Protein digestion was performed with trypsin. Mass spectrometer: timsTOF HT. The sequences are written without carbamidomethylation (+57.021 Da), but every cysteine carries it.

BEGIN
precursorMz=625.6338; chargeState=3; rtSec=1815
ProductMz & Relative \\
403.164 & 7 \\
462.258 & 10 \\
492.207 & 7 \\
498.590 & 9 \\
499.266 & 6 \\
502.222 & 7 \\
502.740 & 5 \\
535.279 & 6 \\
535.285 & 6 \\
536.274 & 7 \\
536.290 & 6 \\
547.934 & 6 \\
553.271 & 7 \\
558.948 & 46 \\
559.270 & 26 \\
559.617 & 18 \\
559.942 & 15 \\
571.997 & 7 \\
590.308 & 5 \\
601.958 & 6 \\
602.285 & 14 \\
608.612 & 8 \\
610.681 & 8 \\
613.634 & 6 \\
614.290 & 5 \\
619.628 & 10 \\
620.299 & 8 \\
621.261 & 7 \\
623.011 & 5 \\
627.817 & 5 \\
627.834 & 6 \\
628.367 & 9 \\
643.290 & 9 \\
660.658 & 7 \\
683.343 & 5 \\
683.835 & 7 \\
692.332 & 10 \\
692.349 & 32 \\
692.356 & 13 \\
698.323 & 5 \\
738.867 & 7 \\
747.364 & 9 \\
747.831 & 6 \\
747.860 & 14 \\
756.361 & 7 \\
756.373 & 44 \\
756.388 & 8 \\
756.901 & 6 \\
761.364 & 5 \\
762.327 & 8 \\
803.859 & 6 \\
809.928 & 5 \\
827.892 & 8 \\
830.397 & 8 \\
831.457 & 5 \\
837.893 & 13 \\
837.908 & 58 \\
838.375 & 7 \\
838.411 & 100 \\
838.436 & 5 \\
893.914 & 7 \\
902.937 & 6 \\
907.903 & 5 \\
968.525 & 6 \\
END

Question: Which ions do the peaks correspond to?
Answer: [(462.258, "y4"), (590.308, "y5"), (831.457, "y7"), (968.525, "y8"), (535.285, "y9^2"), (627.834, "y11^2"), (692.349, "y12^2"), (756.373, "y13^2"), (837.908, "y14^2"), (601.958, "y15^3"), (492.207, "b4"), (621.261, "b5"), (643.290, "b11^2"), (683.343, "y12-H2O^2"), (683.835, "y12-NH3^2"), (747.364, "y13-H2O^2"), (747.860, "y13-NH3^2"), (893.914, "y15-NH3^2"), (698.323, "b12-H2O^2"), (619.628, "precursor-H2O^3"), (838.411, "y14^2 iso1")]

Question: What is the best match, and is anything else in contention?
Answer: AEYQENATHLQQDLSK (99%)